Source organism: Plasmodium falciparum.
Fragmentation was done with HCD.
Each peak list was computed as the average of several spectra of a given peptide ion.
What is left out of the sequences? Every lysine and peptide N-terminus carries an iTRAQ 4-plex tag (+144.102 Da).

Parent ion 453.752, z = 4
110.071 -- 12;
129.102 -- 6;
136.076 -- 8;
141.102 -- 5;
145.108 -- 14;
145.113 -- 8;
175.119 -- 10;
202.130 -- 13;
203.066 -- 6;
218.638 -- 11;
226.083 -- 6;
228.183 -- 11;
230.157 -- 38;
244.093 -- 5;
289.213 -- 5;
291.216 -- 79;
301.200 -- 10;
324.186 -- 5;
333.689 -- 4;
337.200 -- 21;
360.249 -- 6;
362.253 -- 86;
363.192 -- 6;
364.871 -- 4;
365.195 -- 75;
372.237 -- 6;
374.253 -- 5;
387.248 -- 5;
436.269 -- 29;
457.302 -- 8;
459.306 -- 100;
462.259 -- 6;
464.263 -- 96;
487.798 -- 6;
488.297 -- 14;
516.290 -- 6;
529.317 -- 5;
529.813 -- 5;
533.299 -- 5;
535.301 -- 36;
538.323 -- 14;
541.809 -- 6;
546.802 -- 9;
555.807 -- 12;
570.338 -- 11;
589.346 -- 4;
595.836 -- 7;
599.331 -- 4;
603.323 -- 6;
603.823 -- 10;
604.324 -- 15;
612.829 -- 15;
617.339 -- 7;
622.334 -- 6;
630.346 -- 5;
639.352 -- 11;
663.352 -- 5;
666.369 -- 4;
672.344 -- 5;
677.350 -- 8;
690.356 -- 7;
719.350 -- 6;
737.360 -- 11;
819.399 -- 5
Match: GYVASDTKNEPAK
Confidence: near certain
Modifications: only the fixed ones
Calculated mass: 1810.9790 Da
Intensity explained: 83%
Backbone bonds with an ion: 12 of 12
Fragment ions:
136.076: imm. Y
145.108: tag ion
202.130: b1
203.066: internal SD
226.083: internal NE-H2O
230.157: y3++
244.093: internal NE
291.216: y1
337.200: a2
362.253: y2
365.195: b2
374.253: internal TK
387.248: internal KN
436.269: a3
459.306: y3
464.263: b3
487.798: y6++
488.297: internal TKN
516.290: internal KNE
529.317: y7-H2O++
529.813: y7-NH3++
535.301: b4
538.323: y7++
546.802: b8-H2O++
555.807: b8++
570.338: y4-H2O
595.836: y8++
603.323: internal DTKN
603.823: b9-H2O++
604.324: b5-H2O
612.829: b9++
617.339: internal TKNE
622.334: b5
630.346: y9-H2O++
639.352: y9++
677.350: b10++
719.350: b6-H2O
737.360: b6